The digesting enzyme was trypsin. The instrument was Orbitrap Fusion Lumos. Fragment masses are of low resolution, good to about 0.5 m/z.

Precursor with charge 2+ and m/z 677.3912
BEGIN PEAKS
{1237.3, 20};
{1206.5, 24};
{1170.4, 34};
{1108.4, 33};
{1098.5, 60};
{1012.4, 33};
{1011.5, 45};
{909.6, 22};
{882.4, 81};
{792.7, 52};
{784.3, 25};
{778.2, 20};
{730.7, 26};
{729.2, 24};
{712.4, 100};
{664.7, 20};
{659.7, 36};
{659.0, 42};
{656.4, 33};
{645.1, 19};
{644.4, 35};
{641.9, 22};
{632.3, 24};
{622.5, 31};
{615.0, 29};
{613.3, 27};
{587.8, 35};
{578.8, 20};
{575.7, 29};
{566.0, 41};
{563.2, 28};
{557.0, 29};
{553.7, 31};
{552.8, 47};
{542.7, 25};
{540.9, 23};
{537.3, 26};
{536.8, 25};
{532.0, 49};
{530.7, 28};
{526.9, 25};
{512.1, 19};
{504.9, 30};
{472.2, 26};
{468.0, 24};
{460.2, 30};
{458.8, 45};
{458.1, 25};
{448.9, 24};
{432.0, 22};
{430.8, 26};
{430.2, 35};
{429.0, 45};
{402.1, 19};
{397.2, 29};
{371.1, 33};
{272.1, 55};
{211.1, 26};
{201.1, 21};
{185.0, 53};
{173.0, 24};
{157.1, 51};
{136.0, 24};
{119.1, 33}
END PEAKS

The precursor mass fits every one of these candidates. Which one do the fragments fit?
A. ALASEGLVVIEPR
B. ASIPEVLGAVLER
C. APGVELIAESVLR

A
Matched b and y ion counts: 9 for A, 5 for B and 1 for C.

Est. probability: 99%
Fragment assignments: a2 at 157.1, b2 at 185.0, y2 at 272.1, b5 at 472.2, y5 at 613.3, y12++ at 641.9, y6 at 712.4, y8 at 882.4, y9 at 1011.5, y9 M+1 at 1012.4, y10 at 1098.5